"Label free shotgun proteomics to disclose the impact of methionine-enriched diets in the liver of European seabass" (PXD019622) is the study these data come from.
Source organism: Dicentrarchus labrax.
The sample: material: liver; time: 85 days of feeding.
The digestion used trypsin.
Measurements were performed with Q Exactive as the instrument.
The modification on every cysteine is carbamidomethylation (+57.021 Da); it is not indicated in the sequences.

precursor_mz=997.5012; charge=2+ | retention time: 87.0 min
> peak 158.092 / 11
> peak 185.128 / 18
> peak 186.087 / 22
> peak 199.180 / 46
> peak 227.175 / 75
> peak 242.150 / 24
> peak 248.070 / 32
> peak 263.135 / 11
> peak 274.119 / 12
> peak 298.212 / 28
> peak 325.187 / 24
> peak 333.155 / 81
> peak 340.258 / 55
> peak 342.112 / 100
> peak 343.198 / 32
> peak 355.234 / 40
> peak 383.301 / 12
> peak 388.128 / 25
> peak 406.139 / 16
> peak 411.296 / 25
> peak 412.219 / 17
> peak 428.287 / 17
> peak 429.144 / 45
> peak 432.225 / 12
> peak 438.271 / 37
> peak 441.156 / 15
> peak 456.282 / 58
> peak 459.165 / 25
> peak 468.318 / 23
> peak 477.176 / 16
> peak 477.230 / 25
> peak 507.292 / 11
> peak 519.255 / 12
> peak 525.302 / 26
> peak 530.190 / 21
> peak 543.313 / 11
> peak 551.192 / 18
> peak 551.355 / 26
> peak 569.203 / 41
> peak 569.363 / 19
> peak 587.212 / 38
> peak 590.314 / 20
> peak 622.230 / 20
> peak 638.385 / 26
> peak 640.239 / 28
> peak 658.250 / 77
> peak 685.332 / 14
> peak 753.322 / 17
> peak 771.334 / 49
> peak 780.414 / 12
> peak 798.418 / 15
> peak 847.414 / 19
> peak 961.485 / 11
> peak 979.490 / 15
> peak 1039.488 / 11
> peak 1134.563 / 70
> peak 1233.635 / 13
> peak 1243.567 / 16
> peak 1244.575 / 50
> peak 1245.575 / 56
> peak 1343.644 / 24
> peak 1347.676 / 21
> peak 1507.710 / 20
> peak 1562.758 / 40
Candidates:
* NAFVSQNVSSLQELGGSEK [strong, 90%]
Mods: none
Mass error: +6.3 ppm
Explained intensity: 19%
Bond coverage: 10 of 18
Protein match: UBR-type domain-containing protein (ubr4, A0A8P4GFQ3)
Location: 280-298
Protein's organism: Dicentrarchus labrax
Fragment assignments: 477.230 y5; 590.314 y6; 847.414 y8; 1134.563 y11; 1233.635 y12; 1347.676 y13; 1562.758 y15; 186.087 b2; 333.155 b3; 432.225 b4; 519.255 b5; 158.092 a2